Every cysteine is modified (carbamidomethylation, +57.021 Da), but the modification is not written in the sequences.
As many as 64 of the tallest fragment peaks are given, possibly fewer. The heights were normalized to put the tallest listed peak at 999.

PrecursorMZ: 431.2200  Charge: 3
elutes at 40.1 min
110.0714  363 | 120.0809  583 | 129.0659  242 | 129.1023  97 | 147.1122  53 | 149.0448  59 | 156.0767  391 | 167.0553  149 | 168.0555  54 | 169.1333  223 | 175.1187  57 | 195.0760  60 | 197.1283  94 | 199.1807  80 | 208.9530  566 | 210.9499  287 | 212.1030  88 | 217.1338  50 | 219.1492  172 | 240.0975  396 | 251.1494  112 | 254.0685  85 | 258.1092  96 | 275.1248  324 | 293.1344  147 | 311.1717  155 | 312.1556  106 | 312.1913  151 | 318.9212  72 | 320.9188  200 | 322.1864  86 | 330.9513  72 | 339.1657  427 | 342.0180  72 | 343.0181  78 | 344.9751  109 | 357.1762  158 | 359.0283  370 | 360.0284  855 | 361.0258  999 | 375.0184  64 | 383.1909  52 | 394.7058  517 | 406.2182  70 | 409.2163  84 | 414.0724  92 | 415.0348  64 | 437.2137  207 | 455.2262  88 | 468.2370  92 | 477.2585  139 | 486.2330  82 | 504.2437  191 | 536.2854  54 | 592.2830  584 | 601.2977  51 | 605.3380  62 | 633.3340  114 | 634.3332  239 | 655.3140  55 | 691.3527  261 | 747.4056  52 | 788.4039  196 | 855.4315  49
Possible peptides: {"EQVFPVDALHH": "99%"}
Chemical formula: C59H86N16O17; Precursor error: +1.9 ppm; Explained intensity: 46%; Protein's organism: Homo sapiens; Observed mass: 1290.638 Da; Order not fixed by the main ion series: E1-Q2
Peaks accounted for: y5 592.2830, immonium F 120.0809, y7²⁺ 394.7058, b3-H2O 339.1657, b2-H2O 240.0975, y1 156.0767, immonium H 110.0714, y2-H2O 275.1248, y6 691.3527, int(DALH) 437.2137, y7 788.4039, b4 504.2437, b3 357.1762, y2 293.1344, y4 477.2585, int(PVDALH) 633.3340, int(PVD) 312.1556, b2 258.1092, y8²⁺ 468.2370, int(ALH) 322.1864, b4-H2O 486.2330, y3 406.2182, int(PVDA) 383.1909, b5 601.2977

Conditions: The sample was prepared from Homo sapiens. Fragmentation = HCD.